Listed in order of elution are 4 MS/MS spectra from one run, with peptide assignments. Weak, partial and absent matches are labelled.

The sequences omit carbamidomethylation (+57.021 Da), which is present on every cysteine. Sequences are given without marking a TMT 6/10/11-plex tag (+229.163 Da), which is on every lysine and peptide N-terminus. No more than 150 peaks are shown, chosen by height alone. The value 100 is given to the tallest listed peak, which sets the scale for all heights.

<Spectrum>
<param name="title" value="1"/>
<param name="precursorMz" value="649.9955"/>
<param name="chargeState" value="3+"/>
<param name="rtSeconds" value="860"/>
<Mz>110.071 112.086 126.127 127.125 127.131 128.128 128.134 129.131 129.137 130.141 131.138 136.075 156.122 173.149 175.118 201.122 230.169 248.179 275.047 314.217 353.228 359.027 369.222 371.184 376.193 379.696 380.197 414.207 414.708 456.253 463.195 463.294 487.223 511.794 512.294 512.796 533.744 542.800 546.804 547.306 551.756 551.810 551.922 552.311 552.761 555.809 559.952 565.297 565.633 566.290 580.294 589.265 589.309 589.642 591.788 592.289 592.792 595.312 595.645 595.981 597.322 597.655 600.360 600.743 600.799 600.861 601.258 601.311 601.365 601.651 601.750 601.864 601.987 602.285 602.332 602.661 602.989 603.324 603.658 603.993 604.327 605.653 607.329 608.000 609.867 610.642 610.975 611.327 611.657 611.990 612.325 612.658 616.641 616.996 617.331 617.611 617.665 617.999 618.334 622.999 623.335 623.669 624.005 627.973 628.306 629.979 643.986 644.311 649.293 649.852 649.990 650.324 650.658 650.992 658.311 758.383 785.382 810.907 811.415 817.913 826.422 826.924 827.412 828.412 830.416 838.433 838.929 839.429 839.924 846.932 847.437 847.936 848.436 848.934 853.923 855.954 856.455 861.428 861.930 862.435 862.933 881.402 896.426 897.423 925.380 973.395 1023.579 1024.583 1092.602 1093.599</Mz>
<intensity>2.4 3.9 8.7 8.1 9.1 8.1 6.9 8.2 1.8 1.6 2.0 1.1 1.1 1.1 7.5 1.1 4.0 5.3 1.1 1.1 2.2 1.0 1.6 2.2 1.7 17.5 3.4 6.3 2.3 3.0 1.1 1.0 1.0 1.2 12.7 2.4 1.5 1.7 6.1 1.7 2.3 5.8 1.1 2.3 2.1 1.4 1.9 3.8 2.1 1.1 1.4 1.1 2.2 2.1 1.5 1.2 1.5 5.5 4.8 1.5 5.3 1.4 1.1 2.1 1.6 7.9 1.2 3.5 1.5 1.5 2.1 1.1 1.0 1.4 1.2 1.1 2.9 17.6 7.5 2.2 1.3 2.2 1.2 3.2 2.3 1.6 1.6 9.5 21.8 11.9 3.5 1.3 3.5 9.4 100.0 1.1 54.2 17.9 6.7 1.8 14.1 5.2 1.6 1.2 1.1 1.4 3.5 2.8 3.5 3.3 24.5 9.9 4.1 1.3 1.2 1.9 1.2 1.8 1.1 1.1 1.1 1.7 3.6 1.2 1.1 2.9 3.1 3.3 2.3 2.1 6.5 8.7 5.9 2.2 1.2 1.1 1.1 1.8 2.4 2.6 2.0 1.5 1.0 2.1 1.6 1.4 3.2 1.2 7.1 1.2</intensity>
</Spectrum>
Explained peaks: y1 +R = 175.12; y3 +SN = 376.19; y6 +PRE = 758.38; y6 2+ = 379.70; y7 +S(ph) = 925.38; y7 2+ = 463.20; b5 = 1023.58; b5 2+ = 512.29; b7 2+ +S(ph)P = 644.31; b10 2+ +RES = 830.42; y4-H2O = 487.22; y6-NH3 2+ = 371.18; y7-H3PO4 = 827.41; y7-H3PO4 2+ = 414.21; b6-H3PO4 = 1092.60; b6-H3PO4 2+ = 546.80; b11-H3PO4 2+ = 838.43; parent-H3PO4 3+ = 617.33; parent-H2O 3+ = 643.99; parent 3+ = 649.99; immonium R-NH3 = 112.09; immonium Y = 136.08; whole tag = 230.17; tag reporter = 126.13; tag reporter = 127.13; tag reporter = 127.13; tag reporter = 128.13; tag reporter = 128.13; tag reporter = 129.13; tag reporter = 129.14; tag reporter = 130.14; tag reporter = 131.14; y6 2+ M+1 = 380.20; y7-H3PO4 2+ M+1 = 414.71; b5 2+ M+1 = 512.80; b6-H3PO4 2+ M+1 = 547.31; parent-H3PO4 3+ M+1 = 617.67; parent-H3PO4 3+ M+2 = 618.00; parent-H3PO4 3+ M+3 = 618.33; parent 3+ M+1 = 650.32; parent 3+ M+2 = 650.66; parent 3+ M+3 = 650.99; y7-H3PO4 M+1 = 828.41; b11-H3PO4 2+ M+1 = 838.93; b11-H3PO4 2+ M+2 = 839.43; b11-H3PO4 2+ M+3 = 839.92; b5 M+1 = 1024.58; b6-H3PO4 M+1 = 1093.60
Possible identities:
1) SAYKDS(ph)PRESNR	0.99

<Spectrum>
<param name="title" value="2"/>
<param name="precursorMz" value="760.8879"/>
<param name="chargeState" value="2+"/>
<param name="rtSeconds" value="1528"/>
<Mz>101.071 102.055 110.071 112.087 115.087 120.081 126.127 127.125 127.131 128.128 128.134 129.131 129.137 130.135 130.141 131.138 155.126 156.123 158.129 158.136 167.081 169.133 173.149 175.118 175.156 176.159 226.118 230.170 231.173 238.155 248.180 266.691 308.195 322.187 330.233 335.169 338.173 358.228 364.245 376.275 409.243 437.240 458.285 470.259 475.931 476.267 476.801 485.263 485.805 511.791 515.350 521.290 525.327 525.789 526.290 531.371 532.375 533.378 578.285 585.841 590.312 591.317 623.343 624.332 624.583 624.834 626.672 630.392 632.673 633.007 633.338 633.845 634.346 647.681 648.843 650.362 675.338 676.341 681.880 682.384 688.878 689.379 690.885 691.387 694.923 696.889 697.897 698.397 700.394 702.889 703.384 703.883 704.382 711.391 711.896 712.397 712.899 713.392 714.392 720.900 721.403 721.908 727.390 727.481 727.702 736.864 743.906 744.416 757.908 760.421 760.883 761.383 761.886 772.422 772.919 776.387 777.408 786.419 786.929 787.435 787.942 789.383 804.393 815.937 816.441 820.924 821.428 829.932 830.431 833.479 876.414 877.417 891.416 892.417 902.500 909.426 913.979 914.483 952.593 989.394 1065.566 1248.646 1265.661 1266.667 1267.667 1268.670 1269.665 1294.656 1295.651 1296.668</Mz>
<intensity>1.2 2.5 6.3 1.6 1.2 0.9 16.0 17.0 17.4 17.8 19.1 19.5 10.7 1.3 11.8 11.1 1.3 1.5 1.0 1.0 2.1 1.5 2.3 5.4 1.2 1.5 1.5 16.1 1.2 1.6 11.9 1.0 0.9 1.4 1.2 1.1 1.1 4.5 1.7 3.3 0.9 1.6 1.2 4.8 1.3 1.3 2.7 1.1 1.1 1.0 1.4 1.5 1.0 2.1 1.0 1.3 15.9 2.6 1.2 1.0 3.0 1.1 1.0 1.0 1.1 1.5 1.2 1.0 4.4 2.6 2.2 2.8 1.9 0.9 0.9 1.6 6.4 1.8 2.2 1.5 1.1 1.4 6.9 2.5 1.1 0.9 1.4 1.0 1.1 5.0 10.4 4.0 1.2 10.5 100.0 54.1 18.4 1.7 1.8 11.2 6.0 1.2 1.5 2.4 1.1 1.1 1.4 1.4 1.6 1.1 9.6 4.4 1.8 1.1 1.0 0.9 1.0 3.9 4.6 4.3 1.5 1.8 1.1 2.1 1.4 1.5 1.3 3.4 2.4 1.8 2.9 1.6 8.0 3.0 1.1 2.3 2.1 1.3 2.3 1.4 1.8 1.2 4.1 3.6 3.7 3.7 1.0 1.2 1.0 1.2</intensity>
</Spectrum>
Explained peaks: y1 +R = 175.12; y2 +K = 532.38; y4 +WD = 833.48; b1 +Q = 358.23; b2 +Y = 521.29; b5 +S(ph)WD = 989.39; y2-NH3 = 515.35; y5-H3PO4 = 902.50; y6-H3PO4 = 1065.57; b3-H3PO4 = 590.31; b4-H3PO4 = 776.39; b5-H3PO4 = 891.42; b6-H3PO4 2+ = 624.83; a1 = 330.23; parent-H3PO4 2+ = 711.90; parent 2+ = 760.88; immonium Q = 101.07; immonium R-NH3 = 112.09; whole tag = 230.17; tag reporter = 126.13; tag reporter = 127.13; tag reporter = 127.13; tag reporter = 128.13; tag reporter = 128.13; tag reporter = 129.13; tag reporter = 129.14; tag reporter = 130.14; tag reporter = 130.14; tag reporter = 131.14; whole tag M+1 = 231.17; y2 M+1 = 533.38; b3-H3PO4 M+1 = 591.32; parent-H3PO4 2+ M+1 = 712.40; parent-H3PO4 2+ M+2 = 712.90; parent 2+ M+1 = 761.38; parent 2+ M+2 = 761.89; b5-H3PO4 M+1 = 892.42
Possible identities:
1) QYS(ph)WDKR	0.99

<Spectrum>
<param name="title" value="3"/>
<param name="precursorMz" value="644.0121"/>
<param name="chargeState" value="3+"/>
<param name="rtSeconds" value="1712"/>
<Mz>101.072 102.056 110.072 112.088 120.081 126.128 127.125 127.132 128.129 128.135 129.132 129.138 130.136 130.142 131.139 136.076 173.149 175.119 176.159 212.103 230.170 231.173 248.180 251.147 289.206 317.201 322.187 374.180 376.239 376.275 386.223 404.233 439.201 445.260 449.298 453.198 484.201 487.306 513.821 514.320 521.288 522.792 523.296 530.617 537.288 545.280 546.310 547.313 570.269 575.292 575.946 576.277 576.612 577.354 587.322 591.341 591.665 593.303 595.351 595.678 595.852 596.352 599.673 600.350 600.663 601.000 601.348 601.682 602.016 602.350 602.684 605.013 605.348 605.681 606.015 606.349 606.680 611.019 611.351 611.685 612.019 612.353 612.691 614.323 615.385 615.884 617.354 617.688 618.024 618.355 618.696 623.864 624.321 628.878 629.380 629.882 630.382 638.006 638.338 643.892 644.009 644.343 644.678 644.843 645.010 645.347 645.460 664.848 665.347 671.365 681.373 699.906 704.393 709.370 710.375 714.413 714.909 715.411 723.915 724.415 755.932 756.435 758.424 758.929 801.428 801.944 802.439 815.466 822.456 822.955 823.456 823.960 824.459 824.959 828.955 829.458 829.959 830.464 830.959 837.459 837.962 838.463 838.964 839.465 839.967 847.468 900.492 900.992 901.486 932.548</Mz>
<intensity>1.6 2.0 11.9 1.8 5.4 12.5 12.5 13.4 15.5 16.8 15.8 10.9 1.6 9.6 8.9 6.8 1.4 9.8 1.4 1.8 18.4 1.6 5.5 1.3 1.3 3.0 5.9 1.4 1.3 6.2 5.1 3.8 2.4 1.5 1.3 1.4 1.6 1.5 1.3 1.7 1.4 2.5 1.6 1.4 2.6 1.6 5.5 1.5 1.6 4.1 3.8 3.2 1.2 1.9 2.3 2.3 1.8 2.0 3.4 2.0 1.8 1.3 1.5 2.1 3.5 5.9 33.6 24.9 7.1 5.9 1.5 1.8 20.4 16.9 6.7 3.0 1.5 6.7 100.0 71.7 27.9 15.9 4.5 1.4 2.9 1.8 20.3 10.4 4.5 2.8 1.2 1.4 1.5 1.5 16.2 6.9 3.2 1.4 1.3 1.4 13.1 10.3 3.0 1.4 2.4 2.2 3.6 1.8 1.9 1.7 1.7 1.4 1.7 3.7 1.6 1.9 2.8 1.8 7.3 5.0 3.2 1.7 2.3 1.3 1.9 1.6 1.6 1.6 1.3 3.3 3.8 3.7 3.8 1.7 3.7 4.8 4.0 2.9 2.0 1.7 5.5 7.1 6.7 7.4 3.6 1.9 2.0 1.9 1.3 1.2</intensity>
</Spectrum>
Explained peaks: y1 +R = 175.12; y2 +F = 322.19; b1 +S = 317.20; b2 +S = 404.23; b4 +PV = 600.35; b6 +SN = 801.43; b7 +V = 900.49; b8 2+ +K = 629.38; y5-H3PO4 = 575.29; y6-H3PO4 = 932.55; y11-H3PO4 2+ = 714.91; y12-H3PO4 2+ = 758.42; b2-H2O = 386.22; b11-H3PO4 2+ = 755.93; a1 = 289.21; a2 = 376.24; parent-H3PO4 3+ = 611.35; parent-H2O 3+ = 638.01; parent 3+ = 644.01; immonium R-NH3 = 112.09; immonium F = 120.08; whole tag = 230.17; tag reporter = 126.13; tag reporter = 127.13; tag reporter = 127.13; tag reporter = 128.13; tag reporter = 128.14; tag reporter = 129.13; tag reporter = 129.14; tag reporter = 130.14; tag reporter = 130.14; tag reporter = 131.14; whole tag M+1 = 231.17; parent-H3PO4 3+ M+1 = 611.69; parent-H3PO4 3+ M+2 = 612.02; parent-H3PO4 3+ M+3 = 612.35; b8 2+ M+1 = 629.88; b8 2+ M+2 = 630.38; parent-H2O 3+ M+1 = 638.34; parent 3+ M+1 = 644.34; parent 3+ M+2 = 644.68; parent 3+ M+3 = 645.01; y11-H3PO4 2+ M+1 = 715.41; b11-H3PO4 2+ M+1 = 756.44; y12-H3PO4 2+ M+1 = 758.93
Possible identities:
1) SSPVSNVKPSS(ph)FR	0.65
2) SSPVSNVKPS(ph)SFR	0.35
The doubt is over which residue is modified.

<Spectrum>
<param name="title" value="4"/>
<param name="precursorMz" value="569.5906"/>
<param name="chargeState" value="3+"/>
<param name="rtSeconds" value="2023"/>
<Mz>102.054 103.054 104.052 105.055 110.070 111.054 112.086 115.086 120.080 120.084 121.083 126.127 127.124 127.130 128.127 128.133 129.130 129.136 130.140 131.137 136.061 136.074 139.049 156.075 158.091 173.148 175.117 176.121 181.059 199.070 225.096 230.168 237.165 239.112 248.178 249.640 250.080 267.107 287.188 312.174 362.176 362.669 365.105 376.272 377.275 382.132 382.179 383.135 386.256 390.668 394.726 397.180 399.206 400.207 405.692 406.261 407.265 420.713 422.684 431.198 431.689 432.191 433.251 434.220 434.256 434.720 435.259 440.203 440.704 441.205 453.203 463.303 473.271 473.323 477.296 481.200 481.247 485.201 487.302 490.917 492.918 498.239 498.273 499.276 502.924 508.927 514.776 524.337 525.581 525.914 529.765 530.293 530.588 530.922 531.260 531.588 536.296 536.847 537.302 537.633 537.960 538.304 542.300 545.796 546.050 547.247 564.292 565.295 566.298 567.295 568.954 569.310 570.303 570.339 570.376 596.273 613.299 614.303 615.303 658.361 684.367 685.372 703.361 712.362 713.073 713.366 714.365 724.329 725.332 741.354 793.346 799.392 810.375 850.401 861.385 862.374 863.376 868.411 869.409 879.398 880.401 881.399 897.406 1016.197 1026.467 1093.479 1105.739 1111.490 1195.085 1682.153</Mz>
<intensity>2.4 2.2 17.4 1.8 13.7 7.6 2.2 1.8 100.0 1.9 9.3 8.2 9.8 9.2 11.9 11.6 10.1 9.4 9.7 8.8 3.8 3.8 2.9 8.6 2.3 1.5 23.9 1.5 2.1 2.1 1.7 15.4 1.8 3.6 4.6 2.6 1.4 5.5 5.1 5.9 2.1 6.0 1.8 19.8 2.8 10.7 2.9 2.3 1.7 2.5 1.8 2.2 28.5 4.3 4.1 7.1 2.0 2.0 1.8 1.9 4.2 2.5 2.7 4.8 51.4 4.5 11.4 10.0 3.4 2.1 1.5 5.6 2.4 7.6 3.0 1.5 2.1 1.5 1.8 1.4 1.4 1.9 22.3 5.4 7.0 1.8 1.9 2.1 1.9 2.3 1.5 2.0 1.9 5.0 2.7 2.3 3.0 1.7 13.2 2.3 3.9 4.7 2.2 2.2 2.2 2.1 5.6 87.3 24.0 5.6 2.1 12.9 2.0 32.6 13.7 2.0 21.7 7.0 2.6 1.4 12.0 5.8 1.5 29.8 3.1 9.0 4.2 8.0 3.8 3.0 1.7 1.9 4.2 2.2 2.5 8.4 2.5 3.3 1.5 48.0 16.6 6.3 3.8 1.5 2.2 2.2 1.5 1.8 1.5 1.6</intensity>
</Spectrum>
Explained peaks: y1 +R = 175.12; y2 +H = 312.17; y3 +S = 399.21; y4 +V = 498.27; y4 2+ = 249.64; y5 +D = 613.30; y6 +Q = 741.35; b1 +G = 287.19; b2 +F = 434.26; b3 +M = 565.30; b4 +F = 712.36; b5 +S = 799.39; y1-NH3 = 158.09; y3-NH3 = 382.18; y4-NH3 = 481.25; y5-NH3 = 596.27; y6-NH3 = 724.33; y6-H2O 2+ = 362.18; y6-NH3 2+ = 362.67; y7-H3PO4 = 810.38; y7-H3PO4 2+ = 405.69; y8-H3PO4 = 897.41; b6-H3PO4 = 868.41; b8-H3PO4 = 1111.49; a2 = 406.26; a3 = 537.30; a4 = 684.37; internal SH = 225.10; immonium M = 104.05; immonium H = 110.07; immonium R-NH3 = 112.09; immonium F = 120.08; whole tag = 230.17; tag reporter = 126.13; tag reporter = 127.12; tag reporter = 127.13; tag reporter = 128.13; tag reporter = 128.13; tag reporter = 129.13; tag reporter = 129.14; tag reporter = 130.14; tag reporter = 131.14; immonium M M+1 = 105.06; immonium F M+1 = 121.08; y1 M+1 = 176.12; y3 M+1 = 400.21; a2 M+1 = 407.27; b2 M+1 = 435.26; y4 M+1 = 499.28; a3 M+1 = 538.30; b3 M+1 = 566.30; y5 M+1 = 614.30; y5 M+2 = 615.30; a4 M+1 = 685.37; b4 M+1 = 713.37; b4 M+2 = 714.37; y6-NH3 M+1 = 725.33; b6-H3PO4 M+1 = 869.41
Possible identities:
1) GFMFSS(ph)QDVSHR	0.99

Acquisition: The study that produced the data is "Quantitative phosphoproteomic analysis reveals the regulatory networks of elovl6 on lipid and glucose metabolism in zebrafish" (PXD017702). This one is from Danio rerio. Conditions of this sample: material: liver; extract: IMAC phosphopeptide enrichment; tmt mix: wild type and elovl6 knockout livers. Digestion protease: trypsin. Acquired on Q Exactive Plus with HCD.